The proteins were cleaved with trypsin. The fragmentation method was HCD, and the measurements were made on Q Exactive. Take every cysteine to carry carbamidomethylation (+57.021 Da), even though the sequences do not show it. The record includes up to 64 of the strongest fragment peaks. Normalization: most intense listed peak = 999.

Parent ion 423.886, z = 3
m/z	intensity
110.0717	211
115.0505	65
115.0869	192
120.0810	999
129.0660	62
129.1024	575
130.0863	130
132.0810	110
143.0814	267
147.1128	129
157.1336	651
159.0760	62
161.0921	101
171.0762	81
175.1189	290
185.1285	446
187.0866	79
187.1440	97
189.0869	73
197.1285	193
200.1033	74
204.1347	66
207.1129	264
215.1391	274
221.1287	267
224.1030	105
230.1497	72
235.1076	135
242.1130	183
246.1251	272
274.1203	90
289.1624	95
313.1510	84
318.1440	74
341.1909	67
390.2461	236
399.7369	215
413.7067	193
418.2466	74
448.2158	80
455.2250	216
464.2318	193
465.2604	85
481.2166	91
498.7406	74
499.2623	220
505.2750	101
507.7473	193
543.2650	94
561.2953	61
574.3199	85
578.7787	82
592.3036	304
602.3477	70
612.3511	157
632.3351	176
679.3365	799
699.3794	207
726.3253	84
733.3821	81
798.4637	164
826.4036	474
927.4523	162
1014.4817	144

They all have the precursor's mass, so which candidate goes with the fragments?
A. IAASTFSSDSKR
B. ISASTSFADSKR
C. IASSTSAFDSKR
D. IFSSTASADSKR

Candidate A. Counting the matched b and y ions gives 14 for A, 4 for B, 6 for C and 4 for D.

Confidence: almost certain
Fragment matches:
- 115.09: internal AA-CO
- 120.08: imm. F
- 143.08: internal AA
- 157.13: a2
- 159.08: internal AS
- 161.09: internal ST-CO
- 171.08: internal ST-H2O
- 175.12: y1
- 185.13: b2
- 189.09: internal ST
- 207.11: internal FS-CO
- 235.11: internal FS
- 390.25: y3
- 413.71: y7²⁺
- 455.23: y8-H2O²⁺
- 464.23: y8²⁺
- 498.74: y9-H2O²⁺
- 505.28: y4
- 507.75: y9²⁺
- 543.27: y10²⁺
- 578.78: y11²⁺
- 592.30: y5
- 679.34: y6
- 826.40: y7
- 927.45: y8
- 1014.48: y9